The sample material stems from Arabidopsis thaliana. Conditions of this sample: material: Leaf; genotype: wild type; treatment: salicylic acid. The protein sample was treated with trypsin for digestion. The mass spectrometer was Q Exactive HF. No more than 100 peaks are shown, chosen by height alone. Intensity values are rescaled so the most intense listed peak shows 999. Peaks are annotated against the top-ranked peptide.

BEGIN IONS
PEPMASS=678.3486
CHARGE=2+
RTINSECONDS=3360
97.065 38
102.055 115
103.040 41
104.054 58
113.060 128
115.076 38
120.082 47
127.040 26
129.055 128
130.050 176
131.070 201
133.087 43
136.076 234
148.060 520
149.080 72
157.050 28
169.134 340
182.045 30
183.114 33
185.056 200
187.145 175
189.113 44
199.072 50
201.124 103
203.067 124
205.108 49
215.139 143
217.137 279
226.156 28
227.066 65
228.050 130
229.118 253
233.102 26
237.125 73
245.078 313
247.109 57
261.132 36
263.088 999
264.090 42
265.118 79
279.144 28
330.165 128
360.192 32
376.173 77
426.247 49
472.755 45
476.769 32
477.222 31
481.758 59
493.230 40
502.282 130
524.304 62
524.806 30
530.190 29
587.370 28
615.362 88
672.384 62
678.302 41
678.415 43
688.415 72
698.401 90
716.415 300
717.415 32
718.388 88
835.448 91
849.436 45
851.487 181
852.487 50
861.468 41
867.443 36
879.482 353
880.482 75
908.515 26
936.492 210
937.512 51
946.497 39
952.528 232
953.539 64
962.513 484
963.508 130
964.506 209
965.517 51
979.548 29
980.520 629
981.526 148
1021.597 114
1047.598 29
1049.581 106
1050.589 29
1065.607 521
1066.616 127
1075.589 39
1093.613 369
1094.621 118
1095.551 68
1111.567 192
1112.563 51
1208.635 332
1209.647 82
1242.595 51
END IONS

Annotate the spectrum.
{"102.06": "Imm-E", "104.05": "Imm-M", "130.05": "y1-H2O", "136.08": "Imm-Y", "148.06": "y1", "187.15": "internal-LT-CO", "201.12": "internal-LD-CO", "215.14": "internal-LT", "217.14": "a2", "229.12": "internal-LD", "237.13": "internal-TY-CO", "245.08": "y2-H2O", "247.11": "internal-TY-H2O", "263.09": "y2", "264.09": "y2 isotope", "265.12": "internal-TY", "330.17": "internal-TLD", "376.17": "y3", "477.22": "y4", "481.76": "b8-H2O++", "493.23": "internal-YTLD", "502.28": "b4", "587.37": "a5", "615.36": "b5", "688.42": "a6", "698.40": "b6-H2O", "716.42": "b6", "717.42": "b6 isotope", "851.49": "a7", "852.49": "a7 isotope", "861.47": "b7-H2O", "879.48": "b7", "880.48": "b7 isotope", "952.53": "a8", "953.54": "a8 isotope", "962.51": "b8-H2O", "963.51": "b8-H2O isotope", "980.52": "b8", "981.53": "b8 isotope", "1075.59": "b9-H2O", "1093.61": "b9", "1094.62": "b9 isotope", "1111.57": "y9", "1112.56": "y9 isotope", "1208.64": "b10", "1209.65": "b10 isotope", "1242.60": "y10"}

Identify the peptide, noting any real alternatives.
LMTRLTYTLDE
Match confidence: 99%

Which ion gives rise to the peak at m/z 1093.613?
The peak at m/z 1093.613 belongs to b9, i.e. the first 9 residues (LMTRLTYTL), charge 1+.

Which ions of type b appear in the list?
b4, b5, b6, b7, b8, b9 and b10.